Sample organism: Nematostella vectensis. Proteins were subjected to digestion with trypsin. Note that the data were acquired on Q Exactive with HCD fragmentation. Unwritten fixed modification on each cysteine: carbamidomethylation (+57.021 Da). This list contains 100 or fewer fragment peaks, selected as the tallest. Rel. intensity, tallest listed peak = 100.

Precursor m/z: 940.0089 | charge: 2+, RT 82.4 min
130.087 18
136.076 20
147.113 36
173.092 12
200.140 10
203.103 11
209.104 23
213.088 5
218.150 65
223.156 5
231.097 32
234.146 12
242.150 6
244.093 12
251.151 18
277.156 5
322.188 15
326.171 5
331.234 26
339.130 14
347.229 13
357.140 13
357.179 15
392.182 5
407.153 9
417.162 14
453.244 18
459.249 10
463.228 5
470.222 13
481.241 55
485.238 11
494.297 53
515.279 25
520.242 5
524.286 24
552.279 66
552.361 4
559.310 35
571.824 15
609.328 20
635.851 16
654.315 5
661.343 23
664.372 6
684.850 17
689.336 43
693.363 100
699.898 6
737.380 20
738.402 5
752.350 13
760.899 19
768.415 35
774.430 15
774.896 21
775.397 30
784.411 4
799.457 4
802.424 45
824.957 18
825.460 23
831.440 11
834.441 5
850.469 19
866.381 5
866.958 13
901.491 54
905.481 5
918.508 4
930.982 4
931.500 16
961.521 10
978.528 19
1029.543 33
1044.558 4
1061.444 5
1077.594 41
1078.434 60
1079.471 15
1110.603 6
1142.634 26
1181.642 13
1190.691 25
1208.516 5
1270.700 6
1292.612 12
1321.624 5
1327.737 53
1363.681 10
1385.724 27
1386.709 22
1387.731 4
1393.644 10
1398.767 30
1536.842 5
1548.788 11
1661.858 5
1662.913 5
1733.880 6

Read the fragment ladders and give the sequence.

With m/z 940.0089 and charge 2+, the precursor has a neutral mass of 1878.003 Da.

y series from the C-terminal end, starting value H2O + H+ (19.018):
y1 147.113: +128.095 = K
y2 218.150: +71.037 = A
y3 331.234: +113.084 = L/I
y4 494.297: +163.063 = Y
y5 609.328: +115.031 = D
y6 737.380: +128.052 = Q
y7 850.469: +113.089 = L/I
y8 978.528: +128.059 = Q
y9 1077.594: +99.066 = V
y10 1190.691: +113.097 = L/I
y11 1327.737: +137.046 = H
y12 1398.767: +71.030 = A
MH+ - last y ion: 480.24 = an unread stretch

b ions: N-terminus first, starting mass one proton (1.007):
b2 231.097: +230.090 = a gap that could be E + T, or M + V
b4 481.241: +250.144 = a gap that could be H + L/I
b5 552.279: +71.038 = A
b6 689.336: +137.057 = H
b7 802.424: +113.088 = L/I
b8 901.491: +99.067 = V
b9 1029.543: +128.052 = Q
b10 1142.634: +113.091 = L/I
b11 1270.700: +128.066 = Q
b12 1385.724: +115.024 = D
b13 1548.788: +163.064 = Y
b14 1661.858: +113.070 = L/I
Delta mass, final b ion to full peptide (MH+ minus water): 199.14 = a gap that could be A + K

Sequence with mass gaps: {230.090}{250.144}AHLVQLQDYLAK. Any L could be I.

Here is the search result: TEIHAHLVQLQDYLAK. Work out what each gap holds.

- TE: calculated 230.090, observed 230.090
- IH: calculated 250.143, observed 250.144
Total: 1878.000 Da calculated, 1878.003 Da from the precursor.

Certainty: secure
Identified fragments: 693.363 is b12^2; 552.279 is b5; 218.150 is y2; 481.241 is b4; 901.491 is b8; 1327.737 is y11; 494.297 is y4; 802.424 is b7; 689.336 is b6; 1077.594 is y9; 147.113 is y1; 768.415 is y13^2; 1029.543 is b9; 231.097 is b2; 775.397 is b13^2 iso1; 1398.767 is y12; 1385.724 is b12; 331.234 is y3; 1142.634 is b10; 515.279 is b9^2; 1190.691 is y10; 524.286 is a5; 825.460 is y14^2 iso1; 209.104 is internal HA; 661.343 is a6; 774.896 is b13^2; 136.076 is imm Y; 737.380 is y6; 609.328 is y5; 978.528 is y8; 850.469 is y7; 130.087 is y1-17; 453.244 is a4; 824.957 is y14^2; 251.151 is internal IH; 684.850 is b12-17^2; 635.851 is b11^2; 931.500 is p-17^2; 571.824 is b10^2; 322.188 is internal IHA; 357.179 is internal LQD; 774.430 is a7; 866.958 is b15^2; 244.093 is internal QD; 203.103 is a2; 1548.788 is b13; 485.238 is internal QLQD; 831.440 is b14^2; 459.249 is internal IHAH; 200.140 is y2-18; 407.153 is internal QDY; 664.372 is y11^2; 242.150 is internal QL; 699.898 is y12^2; 1270.700 is b11; 277.156 is internal YL; 223.156 is internal IH-28; 326.171 is b3-18; 463.228 is b4-18; 213.088 is b2-18; 1661.858 is b14; 520.242 is internal LQDY; 392.182 is internal DYL; 784.411 is b7-18